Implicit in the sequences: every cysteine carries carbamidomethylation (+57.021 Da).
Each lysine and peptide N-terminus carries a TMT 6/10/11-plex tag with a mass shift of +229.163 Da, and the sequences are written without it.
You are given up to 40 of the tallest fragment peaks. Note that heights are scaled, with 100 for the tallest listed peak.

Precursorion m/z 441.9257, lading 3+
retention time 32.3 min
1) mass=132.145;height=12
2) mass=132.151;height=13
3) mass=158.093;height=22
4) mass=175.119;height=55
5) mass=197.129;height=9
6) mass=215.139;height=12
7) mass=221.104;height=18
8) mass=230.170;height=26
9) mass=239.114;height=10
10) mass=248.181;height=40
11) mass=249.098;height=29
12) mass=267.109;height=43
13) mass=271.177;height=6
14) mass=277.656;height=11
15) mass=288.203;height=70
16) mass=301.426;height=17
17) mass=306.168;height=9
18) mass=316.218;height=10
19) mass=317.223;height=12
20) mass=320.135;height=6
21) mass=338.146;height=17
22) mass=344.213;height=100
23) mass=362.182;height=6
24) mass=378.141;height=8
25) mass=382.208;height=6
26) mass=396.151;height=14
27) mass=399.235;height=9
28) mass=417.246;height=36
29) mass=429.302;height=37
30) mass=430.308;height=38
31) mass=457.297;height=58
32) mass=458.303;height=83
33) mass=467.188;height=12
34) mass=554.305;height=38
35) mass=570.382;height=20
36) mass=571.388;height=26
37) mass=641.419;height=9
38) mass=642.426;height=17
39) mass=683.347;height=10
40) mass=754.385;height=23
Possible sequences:
1. NIIAEHEIR	99%
Chemical formula: C55[13C]4H99N16[15N]O17
Monoisotopic mass: 1322.7509 Da
Matched intensity: 68%
Bond coverage: 8 of 8
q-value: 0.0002
Protein: Ankyrin repeat and sterile alpha motif domain-containing protein 1B (Anks1b, Q8BIZ1)
Residues: 1122-1130
Species: Mus musculus
Order not shown by the fragments: none
Explained peaks:
  344.21 b1
  288.20 y2
  457.30 b2
  175.12 y1
  267.11 internal EH
  554.31 y4
  429.30 a2
  417.25 y3
  249.10 internal EH-H2O
  230.17 cleaved tag
  754.39 y6
  158.09 y1-NH3
  570.38 b3
  338.15 internal AEH
  396.15 internal EHE
  467.19 internal AEHE
  277.66 y4^2
  239.11 internal EH-CO
  683.35 y5
  316.22 a1
  641.42 b4
  399.24 y3-H2O
  378.14 internal EHE-H2O
  271.18 y2-NH3
  320.14 internal AEH-H2O

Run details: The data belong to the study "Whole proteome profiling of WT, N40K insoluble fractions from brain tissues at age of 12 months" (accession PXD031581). Sample source (organism): Mus musculus. Experimental condition: run type: fraction series; material: hippocampus; time: 12 months of age; extract: RIPA-insoluble fraction (8 M urea, 2% SDS); tmt mix: wild type and N40K transgenic; fraction: 36. The protease here was trypsin. These are HCD spectra acquired on Q Exactive HF.